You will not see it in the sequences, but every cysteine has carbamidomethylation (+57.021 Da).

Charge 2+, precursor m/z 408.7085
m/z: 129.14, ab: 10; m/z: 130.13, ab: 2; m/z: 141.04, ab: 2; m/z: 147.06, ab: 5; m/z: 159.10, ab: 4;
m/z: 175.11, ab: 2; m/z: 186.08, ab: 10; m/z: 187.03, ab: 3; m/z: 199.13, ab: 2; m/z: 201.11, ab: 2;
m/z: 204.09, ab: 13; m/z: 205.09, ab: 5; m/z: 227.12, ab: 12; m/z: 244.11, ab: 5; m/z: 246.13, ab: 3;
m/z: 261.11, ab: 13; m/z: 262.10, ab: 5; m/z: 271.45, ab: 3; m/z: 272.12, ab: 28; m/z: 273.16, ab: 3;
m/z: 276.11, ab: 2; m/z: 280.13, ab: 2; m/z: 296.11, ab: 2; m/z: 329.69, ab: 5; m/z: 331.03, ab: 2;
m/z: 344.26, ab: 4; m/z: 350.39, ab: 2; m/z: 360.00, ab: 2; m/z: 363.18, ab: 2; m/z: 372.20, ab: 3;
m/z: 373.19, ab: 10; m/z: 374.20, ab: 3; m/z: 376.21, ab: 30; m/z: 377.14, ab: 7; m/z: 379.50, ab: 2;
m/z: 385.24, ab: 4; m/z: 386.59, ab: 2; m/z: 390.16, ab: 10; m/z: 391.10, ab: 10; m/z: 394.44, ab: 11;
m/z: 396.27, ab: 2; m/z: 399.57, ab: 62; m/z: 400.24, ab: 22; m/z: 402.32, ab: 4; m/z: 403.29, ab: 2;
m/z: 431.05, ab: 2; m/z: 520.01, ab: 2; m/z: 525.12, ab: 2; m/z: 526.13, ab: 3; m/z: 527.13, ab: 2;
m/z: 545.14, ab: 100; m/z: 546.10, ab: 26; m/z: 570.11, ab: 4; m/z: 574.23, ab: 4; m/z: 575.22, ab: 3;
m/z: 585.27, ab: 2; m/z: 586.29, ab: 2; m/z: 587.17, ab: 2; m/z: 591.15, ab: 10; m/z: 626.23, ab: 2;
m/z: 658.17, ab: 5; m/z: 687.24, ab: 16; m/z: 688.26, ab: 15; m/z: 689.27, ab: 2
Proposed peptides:
#1 TGIPDADK (strong, 90%)
Elemental formula: C34H57N9O14
Calculated monoisotopic mass: 815.4025 Da
Precursor error: -0.1 ppm
Matched intensity: 45%
Bond coverage: 4 of 7
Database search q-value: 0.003
Source protein: Potassium binding protein Kbp (kbp, P0ADE6)
Residues the ladder does not order: T1-G2, P4-A6
Ion assignments:
- 129.14: y1-H2O+
- 141.04: b2-H2O+
- 147.06: y1+
- 159.10: b2+
- 262.10: y2+
- 272.12: b3+
- 399.57: p-H2O++
- 545.14: y5+
- 546.10: y5+ iso1

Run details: The sample was prepared from Escherichia coli. The sample: method: C18 nanoLC, Orbitrap Fusion Lumos, positive mode, DDA CID. Enzyme used for proteolysis: trypsin. Which fragmentation method? CID. The fragment scans are low resolution (about ±0.5 m/z).